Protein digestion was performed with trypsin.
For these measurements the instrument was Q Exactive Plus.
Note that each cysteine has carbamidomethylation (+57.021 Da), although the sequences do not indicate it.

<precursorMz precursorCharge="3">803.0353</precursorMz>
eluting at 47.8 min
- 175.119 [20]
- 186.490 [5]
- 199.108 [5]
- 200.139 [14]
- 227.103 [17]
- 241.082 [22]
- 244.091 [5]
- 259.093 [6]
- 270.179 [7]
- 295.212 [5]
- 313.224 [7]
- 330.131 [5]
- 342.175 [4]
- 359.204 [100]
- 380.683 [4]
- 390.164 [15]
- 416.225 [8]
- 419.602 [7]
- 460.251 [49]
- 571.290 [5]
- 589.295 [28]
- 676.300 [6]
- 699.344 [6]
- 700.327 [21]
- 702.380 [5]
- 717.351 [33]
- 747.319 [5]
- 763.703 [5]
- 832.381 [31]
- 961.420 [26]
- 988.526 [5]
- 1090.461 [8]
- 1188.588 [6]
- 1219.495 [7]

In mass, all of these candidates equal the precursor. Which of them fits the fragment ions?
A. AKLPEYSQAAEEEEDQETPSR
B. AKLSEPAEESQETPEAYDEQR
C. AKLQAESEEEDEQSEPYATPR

Choice A, AKLPEYSQAAEEEEDQETPSR.

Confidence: near certain, 99%
Assigned peaks: 359.20 is y3, 460.25 is y4, 717.35 is y6, 832.38 is y7, 589.30 is y5, 961.42 is y8, 241.08 is internal EE-H2O, 700.33 is y6-NH3, 175.12 is y1, 227.10 is internal PE, 390.16 is internal PEY, 200.14 is b2, 1090.46 is y9, 1219.50 is y10, 313.22 is b3, 259.09 is internal EE, 1188.59 is b11, 699.34 is y6-H2O, 199.11 is internal TP, 571.29 is y5-H2O, 244.09 is internal DQ, 702.38 is b6, 295.21 is b3-H2O, 330.13 is internal AEE, 342.18 is y3-NH3